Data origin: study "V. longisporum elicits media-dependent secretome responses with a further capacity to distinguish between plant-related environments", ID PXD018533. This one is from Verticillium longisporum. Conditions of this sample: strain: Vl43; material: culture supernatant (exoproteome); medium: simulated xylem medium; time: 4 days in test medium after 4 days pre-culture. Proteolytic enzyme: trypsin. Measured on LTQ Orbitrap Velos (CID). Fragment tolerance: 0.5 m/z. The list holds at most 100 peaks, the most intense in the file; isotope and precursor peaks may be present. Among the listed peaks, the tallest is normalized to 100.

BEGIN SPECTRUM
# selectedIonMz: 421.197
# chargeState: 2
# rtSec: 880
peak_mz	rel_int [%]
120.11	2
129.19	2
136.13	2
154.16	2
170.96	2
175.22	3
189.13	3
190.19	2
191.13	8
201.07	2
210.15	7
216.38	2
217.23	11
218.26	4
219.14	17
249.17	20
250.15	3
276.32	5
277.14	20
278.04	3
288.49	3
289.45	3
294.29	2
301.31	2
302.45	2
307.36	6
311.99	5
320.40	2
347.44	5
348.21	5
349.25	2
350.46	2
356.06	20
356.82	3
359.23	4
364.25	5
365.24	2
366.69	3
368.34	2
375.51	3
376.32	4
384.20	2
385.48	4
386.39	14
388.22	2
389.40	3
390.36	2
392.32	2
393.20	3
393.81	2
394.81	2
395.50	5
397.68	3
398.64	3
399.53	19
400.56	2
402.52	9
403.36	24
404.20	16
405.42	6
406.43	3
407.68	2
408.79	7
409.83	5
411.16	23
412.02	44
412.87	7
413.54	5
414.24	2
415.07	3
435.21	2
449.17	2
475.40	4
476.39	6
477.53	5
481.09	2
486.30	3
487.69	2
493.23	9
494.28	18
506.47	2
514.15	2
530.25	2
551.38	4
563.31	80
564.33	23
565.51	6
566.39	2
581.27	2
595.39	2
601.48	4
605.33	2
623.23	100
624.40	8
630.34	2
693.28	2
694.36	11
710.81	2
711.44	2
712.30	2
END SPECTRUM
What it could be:
#1 FAEAM(ox)TR (prob. 95%)
Formula: C35H56N10O12S; Theoretical neutral mass: 840.3800 Da; Intensity explained: 29%
Peak labels: 175.22 is y1+ | 191.13 is a2+ | 219.14 is b2+ | 276.32 is y2+ | 412.02 is precursor-H2O++ | 494.28 is y4+ | 623.23 is y5+ | 624.40 is y5+ isotope | 694.36 is y6+